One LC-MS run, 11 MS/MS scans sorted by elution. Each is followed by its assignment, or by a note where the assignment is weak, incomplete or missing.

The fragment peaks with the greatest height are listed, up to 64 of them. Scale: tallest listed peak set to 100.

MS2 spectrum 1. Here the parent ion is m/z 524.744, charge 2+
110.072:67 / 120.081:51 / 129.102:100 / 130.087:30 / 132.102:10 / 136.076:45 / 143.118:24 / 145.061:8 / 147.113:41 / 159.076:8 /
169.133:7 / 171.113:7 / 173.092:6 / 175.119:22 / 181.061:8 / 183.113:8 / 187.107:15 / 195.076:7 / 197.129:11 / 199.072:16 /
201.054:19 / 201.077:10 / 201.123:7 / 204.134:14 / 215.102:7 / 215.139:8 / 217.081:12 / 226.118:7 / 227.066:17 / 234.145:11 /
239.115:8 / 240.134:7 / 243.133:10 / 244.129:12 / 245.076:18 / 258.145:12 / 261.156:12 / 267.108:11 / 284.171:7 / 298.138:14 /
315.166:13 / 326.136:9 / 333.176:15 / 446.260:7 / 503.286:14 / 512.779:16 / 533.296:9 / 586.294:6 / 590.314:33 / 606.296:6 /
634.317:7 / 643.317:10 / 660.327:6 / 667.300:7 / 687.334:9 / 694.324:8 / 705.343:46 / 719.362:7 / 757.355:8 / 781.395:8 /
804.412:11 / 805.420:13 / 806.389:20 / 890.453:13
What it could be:
- EDVDSGLE(+57.02)K: 75%
- anything else: 25%
Labelled peaks: y1 at 147.113 | y2 at 333.176 | y3 at 446.260 | y4 at 503.286 | y5 at 590.314 | y6 at 705.343 | y7 at 804.412 | b2 at 245.076 | y1-H2O at 129.102 | y1-NH3 at 130.087 | y2-H2O at 315.166 | y6-H2O at 687.334 | b2-H2O at 227.066 | b3-H2O at 326.136 | a2 at 217.081 | internal SGL-H2O at 240.134 | internal SGL at 258.145

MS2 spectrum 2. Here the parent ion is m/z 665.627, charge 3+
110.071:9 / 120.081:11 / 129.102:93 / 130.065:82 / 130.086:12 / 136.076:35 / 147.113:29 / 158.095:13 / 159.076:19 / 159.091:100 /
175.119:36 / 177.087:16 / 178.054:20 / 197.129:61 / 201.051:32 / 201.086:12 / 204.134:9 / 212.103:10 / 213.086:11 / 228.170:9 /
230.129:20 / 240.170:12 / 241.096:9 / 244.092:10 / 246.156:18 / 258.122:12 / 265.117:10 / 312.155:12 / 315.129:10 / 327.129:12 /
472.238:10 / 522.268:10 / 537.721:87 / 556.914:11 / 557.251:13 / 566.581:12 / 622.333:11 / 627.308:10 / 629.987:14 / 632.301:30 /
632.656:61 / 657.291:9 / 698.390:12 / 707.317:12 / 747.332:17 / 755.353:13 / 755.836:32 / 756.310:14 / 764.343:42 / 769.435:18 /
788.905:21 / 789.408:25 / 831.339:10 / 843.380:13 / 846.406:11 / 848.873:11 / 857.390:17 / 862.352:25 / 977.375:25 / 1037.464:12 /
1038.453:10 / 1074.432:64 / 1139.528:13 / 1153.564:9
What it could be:
- MHYPQNKAWPC(+57.02)DTC(+57.02)GK selected as M+2: 30%
- LSQDVNWDDSDDNITEK selected as M+1: 5%
- anything else: 65%
Different peptides fit this precursor.
Labelled peaks (best match): y1 at 147.113 | y2 at 204.134 | b4²⁺ at 265.117 | b5 at 657.291 | b10²⁺ at 627.308 | b11²⁺ at 707.317 | y1-H2O at 129.102 | y1-NH3 at 130.086 | b9-NH3 at 1139.528 | b12-H2O²⁺ at 755.836 | b12-NH3²⁺ at 756.310 | immonium H at 110.071 | immonium Y at 136.076 | immonium W at 159.091

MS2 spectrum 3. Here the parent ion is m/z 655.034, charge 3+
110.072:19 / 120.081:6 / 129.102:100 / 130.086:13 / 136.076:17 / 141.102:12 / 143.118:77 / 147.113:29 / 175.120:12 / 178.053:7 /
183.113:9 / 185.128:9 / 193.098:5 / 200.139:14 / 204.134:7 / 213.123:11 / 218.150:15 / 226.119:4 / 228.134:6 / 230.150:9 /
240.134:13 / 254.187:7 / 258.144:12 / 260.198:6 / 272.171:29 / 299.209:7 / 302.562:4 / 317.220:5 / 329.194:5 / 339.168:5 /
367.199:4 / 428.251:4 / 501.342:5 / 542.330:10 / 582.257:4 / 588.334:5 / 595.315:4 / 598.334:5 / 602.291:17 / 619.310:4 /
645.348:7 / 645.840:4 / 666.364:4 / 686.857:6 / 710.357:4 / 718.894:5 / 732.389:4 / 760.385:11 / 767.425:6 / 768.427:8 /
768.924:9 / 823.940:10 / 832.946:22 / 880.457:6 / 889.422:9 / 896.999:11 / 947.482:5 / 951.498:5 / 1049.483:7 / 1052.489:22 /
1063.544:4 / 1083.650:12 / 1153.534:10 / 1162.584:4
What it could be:
- (+57.02)-LKEVSEHPEKIDALVAK: 85%
- anything else: 15%
Labelled peaks: y1 at 147.113 | y2 at 218.150 | y3 at 317.220 | y5 at 501.342 | y10 at 1083.650 | y10²⁺ at 542.330 | y13²⁺ at 718.894 | y14²⁺ at 768.427 | y15²⁺ at 832.946 | y16²⁺ at 896.999 | y16³⁺ at 598.334 | b2 at 299.209 | b3 at 428.251 | b7 at 880.457 | b14²⁺ at 823.940 | y1-H2O at 129.102 | y1-NH3 at 130.086 | y2-H2O at 200.139 | y12-H2O²⁺ at 666.364 | b2-H2O²⁺ at 141.102 | a1 at 143.118 | immonium H at 110.072 | y14²⁺+i at 768.924

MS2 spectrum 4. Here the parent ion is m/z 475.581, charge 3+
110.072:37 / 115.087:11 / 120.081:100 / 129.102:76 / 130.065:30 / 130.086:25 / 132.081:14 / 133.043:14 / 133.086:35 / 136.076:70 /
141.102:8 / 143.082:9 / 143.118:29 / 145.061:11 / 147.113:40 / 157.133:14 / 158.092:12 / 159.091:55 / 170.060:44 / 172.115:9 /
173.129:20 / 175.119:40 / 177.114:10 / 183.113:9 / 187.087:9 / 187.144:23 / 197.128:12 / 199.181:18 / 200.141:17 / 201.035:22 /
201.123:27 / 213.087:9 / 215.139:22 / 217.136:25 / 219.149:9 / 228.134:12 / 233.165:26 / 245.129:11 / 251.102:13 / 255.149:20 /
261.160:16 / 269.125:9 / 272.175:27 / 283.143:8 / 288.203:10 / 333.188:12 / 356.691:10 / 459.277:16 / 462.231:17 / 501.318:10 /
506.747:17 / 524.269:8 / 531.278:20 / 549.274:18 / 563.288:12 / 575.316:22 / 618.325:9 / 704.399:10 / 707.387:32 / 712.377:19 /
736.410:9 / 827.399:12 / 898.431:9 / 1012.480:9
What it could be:
- WLLNADHIEASR: 99%
Labelled peaks: y1 at 175.119 | y3 at 333.188 | y4 at 462.231 | y5 at 575.316 | y6 at 712.377 | y6²⁺ at 356.691 | y7 at 827.399 | y8 at 898.431 | y9 at 1012.480 | y9²⁺ at 506.747 | y10²⁺ at 563.288 | y1-NH3 at 158.092 | a2 at 272.175 | immonium H at 110.072 | immonium W at 159.091

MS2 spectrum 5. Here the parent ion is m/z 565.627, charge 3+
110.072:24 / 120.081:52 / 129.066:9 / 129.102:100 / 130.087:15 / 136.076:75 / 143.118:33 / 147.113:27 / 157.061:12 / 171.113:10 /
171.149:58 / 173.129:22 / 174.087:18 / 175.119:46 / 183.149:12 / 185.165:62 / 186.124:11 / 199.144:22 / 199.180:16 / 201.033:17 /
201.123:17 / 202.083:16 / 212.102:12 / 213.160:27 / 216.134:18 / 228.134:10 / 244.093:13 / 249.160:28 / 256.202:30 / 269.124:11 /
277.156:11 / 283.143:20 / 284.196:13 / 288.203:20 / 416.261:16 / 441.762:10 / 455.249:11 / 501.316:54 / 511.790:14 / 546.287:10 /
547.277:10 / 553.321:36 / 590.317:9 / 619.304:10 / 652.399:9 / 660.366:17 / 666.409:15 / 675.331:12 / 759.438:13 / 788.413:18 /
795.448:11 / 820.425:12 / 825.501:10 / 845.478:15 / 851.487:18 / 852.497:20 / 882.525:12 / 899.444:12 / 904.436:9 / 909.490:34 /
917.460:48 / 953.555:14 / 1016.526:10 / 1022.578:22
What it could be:
- NSNDQLLNEIHQLR selected as M+1: 99%
Labelled peaks: y1 at 175.119 | y2 at 288.203 | y3 at 416.261 | y4 at 553.321 | y5 at 666.409 | y6 at 795.448 | y7 at 909.490 | y7²⁺ at 455.249 | y8 at 1022.578 | y8²⁺ at 511.790 | b2 at 202.083 | a2 at 174.087 | immonium H at 110.072

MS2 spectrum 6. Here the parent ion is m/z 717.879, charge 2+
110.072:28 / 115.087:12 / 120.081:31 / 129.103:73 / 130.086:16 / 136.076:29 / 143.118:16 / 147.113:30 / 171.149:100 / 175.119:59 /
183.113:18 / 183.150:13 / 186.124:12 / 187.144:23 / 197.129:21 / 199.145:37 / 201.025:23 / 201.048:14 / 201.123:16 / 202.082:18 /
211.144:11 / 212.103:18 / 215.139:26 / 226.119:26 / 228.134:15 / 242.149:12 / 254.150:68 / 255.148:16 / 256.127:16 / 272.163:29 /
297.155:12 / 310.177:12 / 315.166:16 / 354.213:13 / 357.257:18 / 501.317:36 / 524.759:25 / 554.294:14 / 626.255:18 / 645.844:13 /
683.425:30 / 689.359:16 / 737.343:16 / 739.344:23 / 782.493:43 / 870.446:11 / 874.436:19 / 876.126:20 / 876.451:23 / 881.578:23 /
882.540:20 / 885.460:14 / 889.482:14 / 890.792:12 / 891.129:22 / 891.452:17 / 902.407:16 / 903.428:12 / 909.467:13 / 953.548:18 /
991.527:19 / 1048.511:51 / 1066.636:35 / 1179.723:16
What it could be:
- ITGLPFDHELYK selected as M+2: 99%
Labelled peaks: y1 at 147.113 | y2 at 310.177 | y5 at 689.359 | y8 at 1048.511 | y8²⁺ at 524.759 | b2 at 215.139 | b3 at 272.163 | y1-H2O at 129.103 | y1-NH3 at 130.086 | b2-H2O at 197.129 | b3-H2O at 254.150 | a2 at 187.144 | internal PFDHE at 626.255 | internal PFDHEL at 739.344 | immonium H at 110.072 | immonium F at 120.081 | immonium Y at 136.076

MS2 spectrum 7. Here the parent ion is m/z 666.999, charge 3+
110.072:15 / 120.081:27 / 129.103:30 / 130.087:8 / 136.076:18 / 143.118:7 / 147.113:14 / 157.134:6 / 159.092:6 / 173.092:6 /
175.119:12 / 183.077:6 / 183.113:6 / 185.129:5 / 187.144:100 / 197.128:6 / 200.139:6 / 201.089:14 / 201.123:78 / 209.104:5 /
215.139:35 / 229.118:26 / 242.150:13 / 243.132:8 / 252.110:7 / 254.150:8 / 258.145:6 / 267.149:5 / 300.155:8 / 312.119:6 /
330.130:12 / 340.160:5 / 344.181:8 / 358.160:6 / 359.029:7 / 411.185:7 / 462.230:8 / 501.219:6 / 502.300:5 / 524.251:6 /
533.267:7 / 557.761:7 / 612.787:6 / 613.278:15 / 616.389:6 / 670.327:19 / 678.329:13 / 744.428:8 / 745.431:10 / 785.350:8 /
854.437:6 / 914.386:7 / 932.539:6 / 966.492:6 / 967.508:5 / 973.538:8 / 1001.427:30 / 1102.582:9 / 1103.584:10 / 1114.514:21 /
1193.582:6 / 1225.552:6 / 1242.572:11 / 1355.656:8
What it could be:
- TLEAEVLQLSEDHASAER selected as M+1: 99%
Labelled peaks: y1 at 175.119 | y4 at 462.230 | y5 at 533.267 | y6 at 670.327 | y7 at 785.350 | y9 at 1001.427 | y9²⁺ at 501.219 | y10 at 1114.514 | y10²⁺ at 557.761 | y11 at 1242.572 | y12 at 1355.656 | y12²⁺ at 678.329 | b2 at 215.139 | b3 at 344.181 | y11-NH3 at 1225.552 | y11-H2O²⁺ at 612.787 | y11-NH3²⁺ at 613.278 | b2-H2O at 197.128 | a2 at 187.144 | internal LS-H2O at 183.113 | internal LS at 201.123 | internal HA at 209.104 | internal EV at 229.118 | internal LQ at 242.150 | internal LE at 243.132 | internal AEV at 300.155 | internal EAE-H2O at 312.119 | internal EAE at 330.130 | immonium H at 110.072

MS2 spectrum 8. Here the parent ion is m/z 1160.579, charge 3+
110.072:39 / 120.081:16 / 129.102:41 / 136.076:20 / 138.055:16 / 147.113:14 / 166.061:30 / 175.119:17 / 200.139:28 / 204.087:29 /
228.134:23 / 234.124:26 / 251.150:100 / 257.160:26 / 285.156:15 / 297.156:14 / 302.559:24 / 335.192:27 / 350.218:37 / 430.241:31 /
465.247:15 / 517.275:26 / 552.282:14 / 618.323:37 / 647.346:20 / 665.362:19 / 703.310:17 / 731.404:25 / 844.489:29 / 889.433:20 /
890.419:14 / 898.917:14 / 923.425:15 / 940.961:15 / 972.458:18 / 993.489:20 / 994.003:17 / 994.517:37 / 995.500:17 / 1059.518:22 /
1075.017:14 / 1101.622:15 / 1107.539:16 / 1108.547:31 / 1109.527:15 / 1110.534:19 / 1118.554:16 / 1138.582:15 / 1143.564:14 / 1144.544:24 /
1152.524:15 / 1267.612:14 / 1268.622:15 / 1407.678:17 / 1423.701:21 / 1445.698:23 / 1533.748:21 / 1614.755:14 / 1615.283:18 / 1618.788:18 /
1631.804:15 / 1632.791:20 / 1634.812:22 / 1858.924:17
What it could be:
- IHVDSISSGYVTAYGPGLTHGVSGEPSNFTISTK selected as M+1: 90%
Labelled peaks: y1 at 147.113 | y3 at 335.192 | y9 at 994.517 | y12 at 1267.612 | y14 at 1423.701 | y20²⁺ at 993.489 | y21²⁺ at 1075.017 | y22²⁺ at 1110.534 | y28²⁺ at 1407.678 | b2 at 251.150 | b3 at 350.218 | b4 at 465.247 | b5 at 552.282 | b6 at 665.362 | b10 at 1059.518 | y1-H2O at 129.102 | b6-H2O at 647.346 | immonium H at 110.072 | immonium F at 120.081 | immonium Y at 136.076 | y12+i at 1268.622

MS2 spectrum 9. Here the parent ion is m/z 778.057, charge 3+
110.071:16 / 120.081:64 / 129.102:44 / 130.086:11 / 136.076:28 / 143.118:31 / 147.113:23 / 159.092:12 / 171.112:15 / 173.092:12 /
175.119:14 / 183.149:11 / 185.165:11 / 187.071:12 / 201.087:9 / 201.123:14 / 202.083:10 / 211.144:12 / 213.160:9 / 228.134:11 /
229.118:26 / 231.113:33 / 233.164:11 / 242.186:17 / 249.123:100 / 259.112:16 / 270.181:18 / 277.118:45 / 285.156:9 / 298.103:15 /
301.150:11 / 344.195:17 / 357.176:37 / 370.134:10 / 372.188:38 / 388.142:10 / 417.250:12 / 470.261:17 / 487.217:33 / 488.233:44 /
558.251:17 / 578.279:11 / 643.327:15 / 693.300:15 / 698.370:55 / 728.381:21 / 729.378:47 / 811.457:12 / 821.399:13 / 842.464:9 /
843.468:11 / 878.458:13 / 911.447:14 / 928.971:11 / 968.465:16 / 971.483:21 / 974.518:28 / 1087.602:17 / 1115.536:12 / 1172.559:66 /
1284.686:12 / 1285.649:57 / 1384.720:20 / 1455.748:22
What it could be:
- EFIDASNVAVIGFFKDQTSDK selected as M+1: 99%
Labelled peaks: y1 at 147.113 | y5 at 578.279 | y6 at 693.300 | y7 at 821.399 | y8 at 968.465 | y9 at 1115.536 | y10 at 1172.559 | y11 at 1285.649 | y11²⁺ at 643.327 | y12 at 1384.720 | y13 at 1455.748 | y13²⁺ at 728.381 | y16²⁺ at 878.458 | y18²⁺ at 971.483 | b2 at 277.118 | y1-H2O at 129.102 | y1-NH3 at 130.086 | b3-H2O at 372.188 | b4-H2O at 487.217 | b5-H2O at 558.251 | a2 at 249.123 | internal VA-CO at 143.118 | internal VA at 171.112 | internal VI-CO at 185.165 | internal DA at 187.071 | internal ID-CO at 201.123 | internal SN at 202.083 | internal VI at 213.160 | internal ID at 229.118 | internal VAV at 270.181 | internal NVA at 285.156 | internal SNV at 301.150 | internal VIGF at 417.250 | immonium F at 120.081

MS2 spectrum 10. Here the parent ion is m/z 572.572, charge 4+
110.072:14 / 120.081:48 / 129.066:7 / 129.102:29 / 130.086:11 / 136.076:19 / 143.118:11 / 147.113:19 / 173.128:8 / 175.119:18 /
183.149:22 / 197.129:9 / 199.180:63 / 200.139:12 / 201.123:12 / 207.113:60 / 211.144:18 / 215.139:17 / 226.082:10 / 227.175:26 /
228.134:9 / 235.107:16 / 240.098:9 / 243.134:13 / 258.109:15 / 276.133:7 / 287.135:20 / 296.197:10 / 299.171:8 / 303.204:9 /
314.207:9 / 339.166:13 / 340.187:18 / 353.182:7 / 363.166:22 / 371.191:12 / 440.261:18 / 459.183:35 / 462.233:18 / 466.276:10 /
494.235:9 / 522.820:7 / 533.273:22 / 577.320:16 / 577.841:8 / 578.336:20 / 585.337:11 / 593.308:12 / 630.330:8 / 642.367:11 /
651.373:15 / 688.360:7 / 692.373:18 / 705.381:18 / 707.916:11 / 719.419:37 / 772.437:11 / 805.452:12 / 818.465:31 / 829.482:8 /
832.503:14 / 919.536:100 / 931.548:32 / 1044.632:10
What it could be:
- SFQVAPLEIEQILLQHHGVK selected as M+1: 99%
Labelled peaks: y1 at 147.113 | y3 at 303.204 | y4 at 440.261 | y5 at 577.320 | y6 at 705.381 | y7 at 818.465 | y8 at 931.548 | y8²⁺ at 466.276 | y9 at 1044.632 | y9²⁺ at 522.820 | y11²⁺ at 651.373 | y12²⁺ at 707.916 | y13²⁺ at 772.437 | y15³⁺ at 585.337 | b2 at 235.107 | b3 at 363.166 | b4 at 462.233 | b5 at 533.273 | b6 at 630.330 | y1-H2O at 129.102 | y1-NH3 at 130.086 | y6-NH3 at 688.360 | y10-NH3²⁺ at 578.336 | y11-H2O²⁺ at 642.367 | a2 at 207.113 | internal PL-CO at 183.149 | internal IL-CO at 199.180 | internal QV-CO at 200.139 | internal PL at 211.144 | internal LE-CO at 215.139 | internal IL at 227.175 | internal QV at 228.134 | internal EQ-H2O at 240.098 | internal LE at 243.134 | internal EQ at 258.109 | internal FQ at 276.133 | internal QVA at 299.171 | internal PLE at 340.187 | internal IEQ-H2O at 353.182 | internal IEQ at 371.191 | immonium H at 110.072 | immonium F at 120.081

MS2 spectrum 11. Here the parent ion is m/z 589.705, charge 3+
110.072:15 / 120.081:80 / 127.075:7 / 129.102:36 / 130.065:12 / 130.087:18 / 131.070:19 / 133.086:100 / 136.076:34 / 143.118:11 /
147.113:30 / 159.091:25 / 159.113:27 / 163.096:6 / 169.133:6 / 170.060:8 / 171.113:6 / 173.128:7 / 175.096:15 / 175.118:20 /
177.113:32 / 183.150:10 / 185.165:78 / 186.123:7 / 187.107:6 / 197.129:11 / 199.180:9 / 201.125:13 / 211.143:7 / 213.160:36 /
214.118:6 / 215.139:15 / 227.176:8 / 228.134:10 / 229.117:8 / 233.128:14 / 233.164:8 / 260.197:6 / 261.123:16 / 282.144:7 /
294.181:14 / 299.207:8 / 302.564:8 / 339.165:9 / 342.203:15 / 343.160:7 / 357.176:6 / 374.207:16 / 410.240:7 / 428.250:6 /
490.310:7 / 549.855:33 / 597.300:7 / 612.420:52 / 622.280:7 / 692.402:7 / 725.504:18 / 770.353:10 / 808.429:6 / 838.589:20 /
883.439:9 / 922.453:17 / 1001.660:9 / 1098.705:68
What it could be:
- LVEIGGVPYLLPLVKR selected as M+1: 99%
Labelled peaks: y1 at 175.118 | y5 at 612.420 | y6 at 725.504 | y7 at 838.589 | y8 at 1001.660 | y9 at 1098.705 | y9²⁺ at 549.855 | b2 at 213.160 | b3 at 342.203 | a2 at 185.165 | internal GGV at 214.118 | internal IGG at 228.134 | internal EIGG at 357.176 | internal PYL at 374.207 | immonium Y at 136.076

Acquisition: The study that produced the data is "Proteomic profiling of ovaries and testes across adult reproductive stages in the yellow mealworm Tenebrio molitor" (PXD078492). Species: Tenebrio molitor. Gonad proteins digested to peptides; EASY-nLC 1200 with C18 trap and 15 cm analytical column, 120-min gradient, Q Exactive HF, data-dependent acquisition. Sample conditions: material: ovary; time: 1 days post-eclosion. Proteolysis was carried out with trypsin. Precursors were fragmented using HCD; instrument: Q Exactive HF.